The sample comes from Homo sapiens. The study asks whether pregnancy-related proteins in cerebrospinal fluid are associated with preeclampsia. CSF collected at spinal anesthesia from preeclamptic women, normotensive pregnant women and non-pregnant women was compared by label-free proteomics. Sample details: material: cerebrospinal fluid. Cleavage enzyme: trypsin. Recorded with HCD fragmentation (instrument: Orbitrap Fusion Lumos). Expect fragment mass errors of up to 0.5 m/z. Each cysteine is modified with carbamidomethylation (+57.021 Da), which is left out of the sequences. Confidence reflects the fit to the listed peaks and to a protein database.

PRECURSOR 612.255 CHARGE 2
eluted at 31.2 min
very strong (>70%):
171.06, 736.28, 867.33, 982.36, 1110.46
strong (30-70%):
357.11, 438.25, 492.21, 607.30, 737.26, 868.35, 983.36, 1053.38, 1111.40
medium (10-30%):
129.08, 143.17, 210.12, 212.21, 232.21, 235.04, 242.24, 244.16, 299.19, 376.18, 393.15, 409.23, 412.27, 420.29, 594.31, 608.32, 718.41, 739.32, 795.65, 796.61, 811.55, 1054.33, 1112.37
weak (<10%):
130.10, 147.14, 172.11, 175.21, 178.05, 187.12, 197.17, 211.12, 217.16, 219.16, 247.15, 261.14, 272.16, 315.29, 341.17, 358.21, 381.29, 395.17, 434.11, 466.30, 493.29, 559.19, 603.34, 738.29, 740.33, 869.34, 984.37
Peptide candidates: unassigned
Measured neutral mass: 1222.495 Da